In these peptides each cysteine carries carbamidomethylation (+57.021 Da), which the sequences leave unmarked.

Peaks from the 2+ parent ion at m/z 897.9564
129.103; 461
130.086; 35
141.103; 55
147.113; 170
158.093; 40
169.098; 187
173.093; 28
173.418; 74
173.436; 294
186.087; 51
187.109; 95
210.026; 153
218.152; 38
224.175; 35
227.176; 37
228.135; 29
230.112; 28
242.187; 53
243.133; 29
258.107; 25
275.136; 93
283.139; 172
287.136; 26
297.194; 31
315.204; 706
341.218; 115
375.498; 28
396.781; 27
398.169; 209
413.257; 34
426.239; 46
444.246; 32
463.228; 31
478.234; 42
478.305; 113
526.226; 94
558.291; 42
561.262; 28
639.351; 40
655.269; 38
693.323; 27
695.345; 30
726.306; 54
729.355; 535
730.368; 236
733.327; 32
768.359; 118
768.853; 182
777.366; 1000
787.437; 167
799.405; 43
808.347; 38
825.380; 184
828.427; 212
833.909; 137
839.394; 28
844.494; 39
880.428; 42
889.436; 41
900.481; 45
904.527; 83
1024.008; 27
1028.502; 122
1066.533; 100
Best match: KLPANDQEAVGNNEPAK [99%]
Elemental formula: C75H123N23O28
Theoretical neutral mass: 1793.8908 Da
Mass error: +4.2 ppm
Intensity explained: 68%
Cleavages seen: 12 of 16
Annotated peaks: 147.113 y1 | 218.152 y2 | 315.204 y3 | 444.246 y4 | 558.291 y5 | 729.355 y7 | 828.427 y8 | 1028.502 y10 | 693.323 y13^2+ | 777.366 y15^2+ | 833.909 y16^2+ | 242.187 b2 | 639.351 b6 | 129.103 y1-H2O | 130.086 y1-NH3 | 297.194 y3-H2O | 426.239 y4-H2O | 768.359 y15-H2O^2+ | 768.853 y15-NH3^2+ | 224.175 b2-H2O | 889.436 p-NH3^2+ | 141.103 PA-CO internal | 158.093 AN-CO internal | 169.098 PA internal | 186.087 AN internal | 228.135 AVG internal | 230.112 QE-CO internal | 258.107 QE internal | 283.139 PAN internal | 398.169 PAND internal | 526.226 PANDQ internal | 655.269 PANDQE internal

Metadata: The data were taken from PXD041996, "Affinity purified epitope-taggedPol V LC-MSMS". The sample under study is from Arabidopsis thaliana. Sample details: strain: T87 cell line; material: cultured cells; genotype: stably expressing 3xFLAG-10xHis-NRPE1 and GFP; extract: anti-FLAG affinity purified Pol V complex; medium: JPL3 medium. The peptides result from digestion with trypsin. Run on Q Exactive, fragmented with HCD.